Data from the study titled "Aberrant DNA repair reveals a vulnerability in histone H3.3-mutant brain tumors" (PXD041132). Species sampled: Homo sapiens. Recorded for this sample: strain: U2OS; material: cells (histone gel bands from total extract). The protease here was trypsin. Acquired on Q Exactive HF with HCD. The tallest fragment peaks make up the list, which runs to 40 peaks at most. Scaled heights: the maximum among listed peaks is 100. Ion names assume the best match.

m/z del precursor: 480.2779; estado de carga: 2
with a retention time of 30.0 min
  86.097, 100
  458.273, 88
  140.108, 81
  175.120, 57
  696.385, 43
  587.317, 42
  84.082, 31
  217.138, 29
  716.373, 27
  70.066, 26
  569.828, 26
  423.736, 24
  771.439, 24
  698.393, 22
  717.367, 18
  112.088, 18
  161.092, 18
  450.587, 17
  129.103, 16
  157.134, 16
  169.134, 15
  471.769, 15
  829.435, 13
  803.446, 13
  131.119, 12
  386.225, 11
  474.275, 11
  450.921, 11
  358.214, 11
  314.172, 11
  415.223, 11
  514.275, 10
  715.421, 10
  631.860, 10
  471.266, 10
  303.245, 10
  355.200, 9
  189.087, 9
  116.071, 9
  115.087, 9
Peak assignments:
L/I immonium 86.097
R-NH3 immonium 112.088
y(1) 175.120
a(2) 217.138
y(5)++ 358.214
y(6)-NH3++ 415.223
y(6)++ 423.736
precursor-H2O++ 471.266
precursor-NH3++ 471.769
y(4)-NH3 514.275
y(5)-NH3 698.393
y(5) 715.421
y(6)-NH3 829.435
Best match: IMK(prop)EARR - 85%
Mods: propionylation on K3
Formula: C40H74N14O11S
Intensity explained: 35%
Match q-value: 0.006
Protein match: DDB1- and CUL4-associated factor 13 (DCAF13, Q9NV06)
Residues: 409-415
Taxon: Homo sapiens
Stretches of unproven order: K3-R6